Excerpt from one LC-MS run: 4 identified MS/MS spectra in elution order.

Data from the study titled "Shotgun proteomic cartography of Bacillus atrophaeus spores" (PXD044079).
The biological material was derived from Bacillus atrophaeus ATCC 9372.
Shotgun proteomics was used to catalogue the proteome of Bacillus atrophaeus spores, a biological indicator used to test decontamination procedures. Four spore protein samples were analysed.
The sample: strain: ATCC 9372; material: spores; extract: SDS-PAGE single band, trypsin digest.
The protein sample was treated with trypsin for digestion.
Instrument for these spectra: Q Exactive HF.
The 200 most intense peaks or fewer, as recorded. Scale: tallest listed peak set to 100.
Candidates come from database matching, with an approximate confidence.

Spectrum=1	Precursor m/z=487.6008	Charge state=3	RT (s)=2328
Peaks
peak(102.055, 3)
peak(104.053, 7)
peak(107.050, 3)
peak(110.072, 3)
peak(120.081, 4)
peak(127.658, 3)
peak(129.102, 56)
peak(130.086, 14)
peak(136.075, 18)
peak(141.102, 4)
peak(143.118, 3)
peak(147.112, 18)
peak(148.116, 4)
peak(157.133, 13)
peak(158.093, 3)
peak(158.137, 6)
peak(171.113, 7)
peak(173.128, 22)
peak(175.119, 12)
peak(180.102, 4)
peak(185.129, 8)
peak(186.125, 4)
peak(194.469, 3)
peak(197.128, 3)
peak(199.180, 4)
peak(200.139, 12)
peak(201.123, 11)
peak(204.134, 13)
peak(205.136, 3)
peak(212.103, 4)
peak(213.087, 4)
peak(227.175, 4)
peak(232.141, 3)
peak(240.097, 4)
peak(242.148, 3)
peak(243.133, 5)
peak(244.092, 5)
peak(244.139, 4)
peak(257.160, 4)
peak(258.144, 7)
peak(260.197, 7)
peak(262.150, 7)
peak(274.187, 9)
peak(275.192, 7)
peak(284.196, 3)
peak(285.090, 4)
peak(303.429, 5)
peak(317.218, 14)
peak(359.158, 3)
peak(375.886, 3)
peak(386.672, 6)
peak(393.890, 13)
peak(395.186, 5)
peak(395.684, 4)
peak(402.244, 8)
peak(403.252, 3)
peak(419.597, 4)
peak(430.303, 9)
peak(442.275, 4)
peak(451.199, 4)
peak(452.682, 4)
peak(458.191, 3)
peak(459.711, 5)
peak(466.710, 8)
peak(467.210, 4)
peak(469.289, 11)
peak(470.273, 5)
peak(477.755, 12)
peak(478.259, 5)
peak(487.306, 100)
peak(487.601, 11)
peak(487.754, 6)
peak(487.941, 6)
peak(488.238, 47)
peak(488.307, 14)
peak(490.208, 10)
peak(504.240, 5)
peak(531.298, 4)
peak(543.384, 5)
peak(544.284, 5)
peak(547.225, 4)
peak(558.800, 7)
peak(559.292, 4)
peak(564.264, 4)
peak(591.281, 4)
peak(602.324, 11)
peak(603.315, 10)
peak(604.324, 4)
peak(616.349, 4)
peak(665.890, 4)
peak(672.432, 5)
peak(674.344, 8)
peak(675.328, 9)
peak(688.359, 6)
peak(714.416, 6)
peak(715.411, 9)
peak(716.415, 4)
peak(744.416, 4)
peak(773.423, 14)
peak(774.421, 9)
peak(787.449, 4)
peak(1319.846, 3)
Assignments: 147.112 (y1) | 204.134 (y2) | 317.218 (y3) | 430.303 (y4) | 543.384 (y5) | 672.432 (y6) | 490.208 (b4) | 547.225 (b5) | 675.328 (b6) | 395.186 (b7++) | 459.711 (b8++) | 129.102 (y1-H2O) | 130.086 (y1-NH3) | 186.125 (y2-H2O) | 386.672 (b7-NH3++) | 451.199 (b8-NH3++) | 487.601 (precursor+++) | 284.196 (int. LLG) | 102.055 (E immonium) | 104.053 (M immonium) | 148.116 (y1 isotope) | 205.136 (y2 isotope) | 395.684 (b7++ isotope) | 487.941 (precursor+++ isotope)
Call: MSRN[Deamidated]GKNELLLGK
Posterior probability: 95%
Mods: deamidation on N4; Error: -0.8 ppm; Explained intensity: 26%

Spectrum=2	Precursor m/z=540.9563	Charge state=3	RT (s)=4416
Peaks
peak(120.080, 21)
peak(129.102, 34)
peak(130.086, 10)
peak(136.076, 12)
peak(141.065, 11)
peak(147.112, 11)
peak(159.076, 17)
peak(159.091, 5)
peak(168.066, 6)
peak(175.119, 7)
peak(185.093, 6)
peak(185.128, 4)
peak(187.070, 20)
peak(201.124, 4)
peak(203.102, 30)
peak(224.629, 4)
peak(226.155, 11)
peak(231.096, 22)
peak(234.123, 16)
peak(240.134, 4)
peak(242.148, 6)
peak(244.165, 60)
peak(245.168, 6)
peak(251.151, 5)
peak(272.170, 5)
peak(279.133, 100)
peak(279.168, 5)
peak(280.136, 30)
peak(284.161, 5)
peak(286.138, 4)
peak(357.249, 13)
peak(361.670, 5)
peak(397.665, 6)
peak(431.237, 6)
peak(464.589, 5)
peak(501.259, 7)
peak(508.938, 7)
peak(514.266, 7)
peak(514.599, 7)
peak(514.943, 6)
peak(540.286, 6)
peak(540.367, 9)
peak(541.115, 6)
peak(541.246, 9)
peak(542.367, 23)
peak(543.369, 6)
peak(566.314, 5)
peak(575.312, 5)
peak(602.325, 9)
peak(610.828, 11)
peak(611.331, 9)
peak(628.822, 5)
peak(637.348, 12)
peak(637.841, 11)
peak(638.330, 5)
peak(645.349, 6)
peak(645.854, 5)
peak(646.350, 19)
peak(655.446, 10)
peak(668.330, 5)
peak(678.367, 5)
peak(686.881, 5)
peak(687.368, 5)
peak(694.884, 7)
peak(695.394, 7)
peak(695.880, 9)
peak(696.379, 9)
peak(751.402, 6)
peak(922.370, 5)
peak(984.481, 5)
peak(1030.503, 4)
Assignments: 147.112 (y1) | 244.165 (y2) | 357.249 (y3) | 655.446 (y6) | 575.312 (y10++) | 610.828 (y11++) | 646.350 (y12++) | 431.237 (y12+++) | 695.880 (y13++) | 231.096 (b2) | 129.102 (y1-H2O) | 130.086 (y1-NH3) | 226.155 (y2-H2O) | 566.314 (y10-H2O++) | 637.348 (y12-H2O++) | 637.841 (y12-NH3++) | 686.881 (y13-H2O++) | 687.368 (y13-NH3++) | 751.402 (y14-H2O++) | 203.102 (a2) | 242.148 (int. VAA) | 245.168 (y2 isotope) | 611.331 (y11++ isotope) | 696.379 (y13++ isotope)
Call: TEVAALNDQIGKLPK plus an aluminium ion in place of three protons (+23.958 Da), site not determined
Posterior probability: 90%

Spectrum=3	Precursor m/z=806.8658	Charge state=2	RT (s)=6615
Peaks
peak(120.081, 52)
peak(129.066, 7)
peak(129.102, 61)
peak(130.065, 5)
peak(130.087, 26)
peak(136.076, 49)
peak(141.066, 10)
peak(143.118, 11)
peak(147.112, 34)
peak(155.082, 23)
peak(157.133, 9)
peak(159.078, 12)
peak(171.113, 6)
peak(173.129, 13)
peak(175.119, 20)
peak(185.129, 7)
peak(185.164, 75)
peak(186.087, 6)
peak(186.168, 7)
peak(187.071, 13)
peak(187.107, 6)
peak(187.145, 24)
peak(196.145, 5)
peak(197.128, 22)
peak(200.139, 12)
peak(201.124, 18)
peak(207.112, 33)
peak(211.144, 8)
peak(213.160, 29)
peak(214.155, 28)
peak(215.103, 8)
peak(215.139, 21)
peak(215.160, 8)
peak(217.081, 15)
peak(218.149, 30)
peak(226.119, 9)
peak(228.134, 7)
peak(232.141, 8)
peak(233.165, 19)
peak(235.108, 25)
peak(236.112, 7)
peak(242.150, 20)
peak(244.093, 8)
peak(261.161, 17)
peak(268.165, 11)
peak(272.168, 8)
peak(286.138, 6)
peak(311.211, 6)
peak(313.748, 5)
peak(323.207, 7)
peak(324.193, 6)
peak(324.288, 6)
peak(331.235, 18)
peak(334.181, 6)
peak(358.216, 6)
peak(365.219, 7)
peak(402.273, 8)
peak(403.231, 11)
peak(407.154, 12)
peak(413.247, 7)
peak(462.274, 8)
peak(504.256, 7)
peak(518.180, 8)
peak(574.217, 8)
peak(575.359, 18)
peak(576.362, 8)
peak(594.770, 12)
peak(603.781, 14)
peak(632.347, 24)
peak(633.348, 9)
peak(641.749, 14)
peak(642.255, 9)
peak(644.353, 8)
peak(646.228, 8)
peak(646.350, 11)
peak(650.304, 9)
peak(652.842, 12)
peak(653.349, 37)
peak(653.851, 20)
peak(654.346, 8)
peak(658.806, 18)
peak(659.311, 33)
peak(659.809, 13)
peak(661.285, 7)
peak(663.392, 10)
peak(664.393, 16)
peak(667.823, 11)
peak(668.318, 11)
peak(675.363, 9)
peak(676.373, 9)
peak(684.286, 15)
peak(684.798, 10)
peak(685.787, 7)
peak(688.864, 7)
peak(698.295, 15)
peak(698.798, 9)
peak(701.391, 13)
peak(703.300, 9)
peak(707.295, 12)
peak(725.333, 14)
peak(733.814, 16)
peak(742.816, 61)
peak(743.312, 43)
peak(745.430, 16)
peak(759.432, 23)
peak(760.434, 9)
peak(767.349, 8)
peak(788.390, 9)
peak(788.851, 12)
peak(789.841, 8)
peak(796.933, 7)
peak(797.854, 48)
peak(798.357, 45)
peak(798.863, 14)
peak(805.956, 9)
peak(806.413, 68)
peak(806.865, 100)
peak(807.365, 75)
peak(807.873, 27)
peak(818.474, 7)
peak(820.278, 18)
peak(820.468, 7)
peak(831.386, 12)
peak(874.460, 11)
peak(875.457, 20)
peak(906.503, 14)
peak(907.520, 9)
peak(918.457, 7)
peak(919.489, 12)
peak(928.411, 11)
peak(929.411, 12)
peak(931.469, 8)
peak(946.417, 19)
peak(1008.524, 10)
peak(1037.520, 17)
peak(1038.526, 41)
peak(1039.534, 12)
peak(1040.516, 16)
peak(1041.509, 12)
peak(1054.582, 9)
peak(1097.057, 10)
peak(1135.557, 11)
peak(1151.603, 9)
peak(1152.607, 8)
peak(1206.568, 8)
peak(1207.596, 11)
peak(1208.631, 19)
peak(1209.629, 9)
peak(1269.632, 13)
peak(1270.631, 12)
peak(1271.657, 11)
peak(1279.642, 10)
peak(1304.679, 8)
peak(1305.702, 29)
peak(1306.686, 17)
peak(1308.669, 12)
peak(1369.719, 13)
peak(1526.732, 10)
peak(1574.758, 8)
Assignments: 147.112 (y1) | 218.149 (y2) | 331.235 (y3) | 402.273 (y4) | 664.393 (y6) | 831.386 (y7) | 946.417 (y8) | 1206.568 (y10) | 603.781 (y10++) | 667.823 (y11++) | 725.333 (y12++) | 407.154 (b3) | 129.102 (y1-H2O) | 130.087 (y1-NH3) | 200.139 (y2-H2O) | 201.124 (y2-NH3) | 324.193 (y6-NH3++) | 928.411 (y8-H2O) | 929.411 (y8-NH3) | 658.806 (y11-H2O++) | 659.311 (y11-NH3++) | 797.854 (precursor-H2O++) | 806.865 (precursor++) | 120.081 (F immonium) | 136.076 (Y immonium) | 659.809 (y11-NH3++ isotope) | 668.318 (y11++ isotope) | 798.357 (precursor-H2O++ isotope) | 798.863 (precursor-H2O++ 2nd isotope) | 807.365 (precursor++ isotope) | 807.873 (precursor++ 2nd isotope)
Call: YDQFIDEYVALAK, carrying a calcium ion in place of two protons (+37.947 Da) at an undetermined site
Posterior probability: 90%

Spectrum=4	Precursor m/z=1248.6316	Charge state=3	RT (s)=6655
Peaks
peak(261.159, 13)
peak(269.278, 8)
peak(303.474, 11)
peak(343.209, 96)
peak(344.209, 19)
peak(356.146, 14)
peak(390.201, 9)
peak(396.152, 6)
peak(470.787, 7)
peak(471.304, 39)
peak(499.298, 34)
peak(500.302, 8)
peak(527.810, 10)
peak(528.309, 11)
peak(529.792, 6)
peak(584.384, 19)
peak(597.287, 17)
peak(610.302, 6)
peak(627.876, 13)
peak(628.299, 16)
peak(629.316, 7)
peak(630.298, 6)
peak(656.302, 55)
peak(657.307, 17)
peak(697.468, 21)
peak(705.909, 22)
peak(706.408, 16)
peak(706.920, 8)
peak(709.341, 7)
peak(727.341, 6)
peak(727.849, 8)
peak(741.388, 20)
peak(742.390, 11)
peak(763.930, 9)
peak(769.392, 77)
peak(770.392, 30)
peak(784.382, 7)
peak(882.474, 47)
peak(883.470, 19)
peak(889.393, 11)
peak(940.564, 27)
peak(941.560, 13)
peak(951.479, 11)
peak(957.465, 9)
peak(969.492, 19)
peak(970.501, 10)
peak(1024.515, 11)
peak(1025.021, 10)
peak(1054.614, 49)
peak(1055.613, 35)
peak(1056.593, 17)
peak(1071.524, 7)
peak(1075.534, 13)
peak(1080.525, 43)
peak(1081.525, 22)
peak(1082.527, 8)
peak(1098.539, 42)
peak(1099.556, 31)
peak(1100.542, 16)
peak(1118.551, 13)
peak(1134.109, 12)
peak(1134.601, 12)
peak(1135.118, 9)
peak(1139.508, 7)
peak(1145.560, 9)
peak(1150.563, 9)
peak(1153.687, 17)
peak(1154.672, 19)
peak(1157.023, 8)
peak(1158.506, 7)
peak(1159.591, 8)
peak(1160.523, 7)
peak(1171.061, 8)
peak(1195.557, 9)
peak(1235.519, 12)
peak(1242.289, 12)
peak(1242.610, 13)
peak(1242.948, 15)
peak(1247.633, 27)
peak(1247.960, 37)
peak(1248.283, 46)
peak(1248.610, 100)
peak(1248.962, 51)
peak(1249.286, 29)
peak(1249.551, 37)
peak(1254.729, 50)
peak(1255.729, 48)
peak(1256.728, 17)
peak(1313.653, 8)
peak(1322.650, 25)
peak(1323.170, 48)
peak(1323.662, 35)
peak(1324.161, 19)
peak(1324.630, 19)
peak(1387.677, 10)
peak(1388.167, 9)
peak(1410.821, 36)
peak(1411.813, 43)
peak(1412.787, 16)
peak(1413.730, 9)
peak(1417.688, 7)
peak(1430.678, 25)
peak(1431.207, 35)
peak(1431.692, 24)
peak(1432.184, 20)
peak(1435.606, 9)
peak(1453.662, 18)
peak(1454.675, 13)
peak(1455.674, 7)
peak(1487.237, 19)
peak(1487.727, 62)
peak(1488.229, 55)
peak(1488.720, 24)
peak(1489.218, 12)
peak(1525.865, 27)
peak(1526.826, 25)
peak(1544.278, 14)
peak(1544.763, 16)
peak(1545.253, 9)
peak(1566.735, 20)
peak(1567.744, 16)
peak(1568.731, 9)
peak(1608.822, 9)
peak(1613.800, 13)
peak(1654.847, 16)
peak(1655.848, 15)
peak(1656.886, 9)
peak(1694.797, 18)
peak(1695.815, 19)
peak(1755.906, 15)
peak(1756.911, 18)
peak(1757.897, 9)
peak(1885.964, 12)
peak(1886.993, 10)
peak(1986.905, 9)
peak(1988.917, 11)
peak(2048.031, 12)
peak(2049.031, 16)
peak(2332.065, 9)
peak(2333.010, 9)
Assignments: 343.209 (y3) | 471.304 (y4) | 584.384 (y5) | 697.468 (y6) | 940.564 (y8) | 470.787 (y8++) | 1054.614 (y9) | 527.810 (y9++) | 1153.687 (y10) | 1254.729 (y11) | 627.876 (y11++) | 1410.821 (y13) | 705.909 (y13++) | 1525.865 (y14) | 1755.906 (y16) | 2048.031 (y18) | 1024.515 (y18++) | 1322.650 (y23++) | 1430.678 (y25++) | 1487.237 (y26++) | 261.159 (b2) | 390.201 (b3) | 656.302 (b5) | 769.392 (b6) | 882.474 (b7) | 969.492 (b8) | 1098.539 (b9) | 1324.630 (b11) | 1453.662 (b12) | 727.341 (b12++) | 1566.735 (b13) | 1694.797 (b14) | 1986.905 (b16) | 2332.065 (b19) | 1313.653 (y23-H2O++) | 951.479 (b8-H2O) | 1080.525 (b9-H2O) | 741.388 (a6) | 1242.289 (precursor-NH3+++) | 1247.960 (precursor+++) | 356.146 (int. EPE) | 396.152 (int. EEH) | 597.287 (int. PEELQ) | 344.209 (y3 isotope) | 528.309 (y9++ isotope) | 657.307 (b5 isotope) | 706.408 (y13++ isotope) | 742.390 (a6 isotope) | 770.392 (b6 isotope) | 883.470 (b7 isotope) | 941.560 (y8 isotope) | 970.501 (b8 isotope) | 1025.021 (y18++ isotope) | 1055.613 (y9 isotope) | 1081.525 (b9-H2O isotope) | 1082.527 (b9-H2O 2nd isotope) | 1255.729 (y11 isotope) | 1256.728 (y11 2nd isotope) | 1411.813 (y13 isotope) | 1454.675 (b12 isotope) | 1455.674 (b12 2nd isotope) | 1487.727 (y26++ isotope) | 1488.229 (y26++ 2nd isotope) | 1488.720 (y26++ 3rd isotope) | 1567.744 (b13 isotope) | 1695.815 (b14 isotope) | 1756.911 (y16 isotope) | 2049.031 (y18 isotope)
Call: FIEEHILSEPEELQYETEDGVTVNGWLLKPAR isolated at M+2
Posterior probability: 85%
Close rivals: FIEEHILSEPEELQ[Deamidated]YETEDGVTVNGWLLKPAR isolated at M+1 (prob. 15%)
Deamidation and a 13C precursor both add about 1 Da.
Mods: none; Explained intensity: 59%